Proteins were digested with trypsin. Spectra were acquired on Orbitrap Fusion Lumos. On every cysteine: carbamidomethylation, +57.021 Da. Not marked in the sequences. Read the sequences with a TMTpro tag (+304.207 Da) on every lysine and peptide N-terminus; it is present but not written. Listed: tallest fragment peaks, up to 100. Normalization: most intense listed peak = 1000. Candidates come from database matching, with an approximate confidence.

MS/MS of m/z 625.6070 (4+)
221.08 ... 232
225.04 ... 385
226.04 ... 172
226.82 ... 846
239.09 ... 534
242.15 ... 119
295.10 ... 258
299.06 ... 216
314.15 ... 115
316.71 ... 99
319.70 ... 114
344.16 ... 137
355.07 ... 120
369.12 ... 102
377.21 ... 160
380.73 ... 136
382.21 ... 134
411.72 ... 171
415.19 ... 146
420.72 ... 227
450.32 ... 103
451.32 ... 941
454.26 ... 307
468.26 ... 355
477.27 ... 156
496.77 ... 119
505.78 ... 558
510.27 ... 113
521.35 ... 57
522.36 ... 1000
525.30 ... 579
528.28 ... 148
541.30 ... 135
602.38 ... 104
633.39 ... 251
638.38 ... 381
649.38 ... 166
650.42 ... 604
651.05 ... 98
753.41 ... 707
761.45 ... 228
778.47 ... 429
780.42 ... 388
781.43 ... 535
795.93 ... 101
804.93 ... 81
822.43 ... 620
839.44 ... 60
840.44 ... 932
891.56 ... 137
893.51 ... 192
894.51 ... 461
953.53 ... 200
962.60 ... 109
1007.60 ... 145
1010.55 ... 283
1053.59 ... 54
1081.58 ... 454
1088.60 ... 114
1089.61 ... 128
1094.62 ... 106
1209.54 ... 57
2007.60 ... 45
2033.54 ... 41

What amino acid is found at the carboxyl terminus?
Lysine, i.e. K.

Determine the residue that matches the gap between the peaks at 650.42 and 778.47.
The match is glutamine (Q): gap 128.05, residue mass 128.06.

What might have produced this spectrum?
1. GYIN(+0.98)SLGALTGGQALQQAK (prob. 0.99)

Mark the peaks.
y2 at 522.36, y1 at 451.32, b5 at 840.44, b4 at 753.41, b5-H2O at 822.43, y3 at 650.42, b2 at 525.30, b8 at 1081.58, y4 at 778.47, b3 at 638.38, b7 at 1010.55, y3-NH3 at 633.39, y4-NH3 at 761.45, b6 at 953.53, y5 at 891.56, int(TGGQ) at 344.16, int(LQ) at 242.15, int(GGQA) at 314.15, y6 at 962.60, a8 at 1053.59

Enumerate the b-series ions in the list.
b2, b3, b4, b5, b6, b7 and b8.

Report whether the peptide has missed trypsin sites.
None were missed.